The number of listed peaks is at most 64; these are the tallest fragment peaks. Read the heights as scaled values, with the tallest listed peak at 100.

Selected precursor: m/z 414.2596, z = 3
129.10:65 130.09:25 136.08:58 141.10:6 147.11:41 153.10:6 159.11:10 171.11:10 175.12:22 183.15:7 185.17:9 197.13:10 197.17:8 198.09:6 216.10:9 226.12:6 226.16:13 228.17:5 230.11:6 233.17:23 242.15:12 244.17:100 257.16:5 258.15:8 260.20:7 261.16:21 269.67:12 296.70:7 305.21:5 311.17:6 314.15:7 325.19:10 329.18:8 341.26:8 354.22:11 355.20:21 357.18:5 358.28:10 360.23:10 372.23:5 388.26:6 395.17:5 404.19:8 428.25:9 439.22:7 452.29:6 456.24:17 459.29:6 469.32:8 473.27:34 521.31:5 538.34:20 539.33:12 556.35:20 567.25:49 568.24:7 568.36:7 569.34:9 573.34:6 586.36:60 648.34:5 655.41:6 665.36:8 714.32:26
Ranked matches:
1. KVLQSVLTQPK [0.99]
Precursor error: +1.5 ppm | Source protein: glutathione transferase (692631, Q7Z1E3) | Position in protein: 181-191 | Taxon: Bombyx mori | Stretches of unproven order: K1-V2
Fragment ions:
  129.10 y1-H2O
  130.09 y1-NH3
  147.11 y1
  198.09 internal QS-H2O
  216.10 internal QS
  226.12 internal QP
  226.16 b4-H2O++
  228.17 b2
  230.11 internal TQ
  242.15 internal LQ
  244.17 y2
  269.67 b5-H2O++
  311.17 internal LQS-H2O
  329.18 internal LQS
  341.26 b3
  354.22 y3-H2O
  355.20 y3-NH3
  372.23 y3
  428.25 internal VLQS
  452.29 b4-NH3
  456.24 y4-NH3
  469.32 b4
  473.27 y4
  538.34 b5-H2O
  556.35 b5
  569.34 y5-NH3
  586.36 y5
  655.41 b6

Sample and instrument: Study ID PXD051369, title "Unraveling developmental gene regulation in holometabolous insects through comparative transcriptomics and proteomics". Species of origin: Bombyx mori. The sample: material: whole animal; time: pupa, day 3 post-pupation; stage: pupa. Digest: trypsin. MS instrument: Orbitrap Exploris 480 | fragmentation: HCD.